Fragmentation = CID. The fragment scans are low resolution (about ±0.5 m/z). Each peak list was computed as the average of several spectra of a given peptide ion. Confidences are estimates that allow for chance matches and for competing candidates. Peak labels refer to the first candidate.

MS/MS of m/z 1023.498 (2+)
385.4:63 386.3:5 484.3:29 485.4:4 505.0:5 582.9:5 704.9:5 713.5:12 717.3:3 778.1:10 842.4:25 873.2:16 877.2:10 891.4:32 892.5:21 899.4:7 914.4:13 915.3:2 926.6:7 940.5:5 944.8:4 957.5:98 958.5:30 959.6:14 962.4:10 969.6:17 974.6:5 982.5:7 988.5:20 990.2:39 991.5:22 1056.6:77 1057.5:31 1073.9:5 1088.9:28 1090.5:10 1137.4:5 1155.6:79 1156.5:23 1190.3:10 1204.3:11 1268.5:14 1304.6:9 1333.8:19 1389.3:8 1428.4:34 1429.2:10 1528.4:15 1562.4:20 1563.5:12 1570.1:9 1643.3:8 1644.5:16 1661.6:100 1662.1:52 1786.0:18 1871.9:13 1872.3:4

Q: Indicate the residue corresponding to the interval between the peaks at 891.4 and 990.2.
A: The separation is 98.8, consistent with valine (V) at residue mass 99.1.

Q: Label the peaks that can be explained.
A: 1661.6 -> b14 | 957.5 -> y8 | 1155.6 -> y10 | 1056.6 -> y9 | 385.4 -> y3 | 990.2 -> b8 | 1428.4 -> y12 | 891.4 -> b7 | 1057.5 -> y9 iso1 | 958.5 -> y8 iso1 | 484.3 -> y4 | 842.4 -> y7 | 1156.5 -> y10 iso1 | 892.5 -> b7 iso1 | 1333.8 -> b11 | 1786.0 -> y15 | 873.2 -> b7-H2O | 1268.5 -> y11 | 1871.9 -> b16 | 713.5 -> y6 | 962.4 -> a8 | 778.1 -> b6 | 940.5 -> y8-NH3 | 1137.4 -> y10-H2O | 386.3 -> y3 iso1 | 485.4 -> y4 iso1

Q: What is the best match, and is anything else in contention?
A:
- LM[+15.9949]EEVC[+57.0215]IVVDENDVPLR - confident

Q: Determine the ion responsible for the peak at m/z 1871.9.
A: Ion: b16. m/z: 1871.9. Corresponds to the first 16 residues (LMEEVCIVVDENDVPL), charge 1+.

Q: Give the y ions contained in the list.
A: y3, y4, y6, y7, y8, y9, y10, y11, y12 and y15.